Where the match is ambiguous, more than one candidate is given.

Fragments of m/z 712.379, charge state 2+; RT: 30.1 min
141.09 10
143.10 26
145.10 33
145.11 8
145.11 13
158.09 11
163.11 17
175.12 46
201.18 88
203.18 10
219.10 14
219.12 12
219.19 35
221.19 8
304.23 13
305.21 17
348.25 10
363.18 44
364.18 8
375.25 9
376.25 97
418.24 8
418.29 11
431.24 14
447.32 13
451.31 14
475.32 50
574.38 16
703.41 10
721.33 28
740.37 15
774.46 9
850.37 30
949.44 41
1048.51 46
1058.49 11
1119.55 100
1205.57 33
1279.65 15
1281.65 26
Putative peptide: [iTRAQ8plex]-AVVEATGEGMR
Confidence: firm
Molecular formula: C52[13C]7H102N17[15N]O20S; Explained intensity: 45%; Bond coverage: 7 of 10; Stretches of unproven order: T6-E8, G9-M10
Assignments:
141.09 10 unassigned
143.10 26 unassigned
145.10 33 unassigned
145.11 8 unassigned
145.11 13 unassigned
158.09 11 y1-NH3
163.11 17 unassigned
175.12 46 y1
201.18 88 unassigned
203.18 10 unassigned
219.10 14 unassigned
219.12 12 unassigned
219.19 35 unassigned
221.19 8 unassigned
304.23 13 unassigned
305.21 17 cleaved tag
348.25 10 a1
363.18 44 y3
364.18 8 unassigned
375.25 9 unassigned
376.25 97 b1
418.24 8 unassigned
418.29 11 unassigned
431.24 14 unassigned
447.32 13 a2
451.31 14 unassigned
475.32 50 b2
574.38 16 b3
703.41 10 unassigned
721.33 28 y7
740.37 15 unassigned
774.46 9 b5
850.37 30 y8
949.44 41 y9
1048.51 46 y10
1058.49 11 unassigned
1119.55 100 unassigned
1205.57 33 unassigned
1279.65 15 unassigned
1281.65 26 unassigned

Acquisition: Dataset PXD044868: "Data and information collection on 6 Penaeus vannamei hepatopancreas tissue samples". The sample was prepared from Penaeus vannamei. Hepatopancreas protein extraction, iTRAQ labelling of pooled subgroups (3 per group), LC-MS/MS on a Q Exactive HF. Conditions of this sample: material: hepatopancreas; treatment: white spot syndrome virus infection; time: 12 h post infection. Proteolytic enzyme: trypsin. Note that the instrument was Q Exactive HF.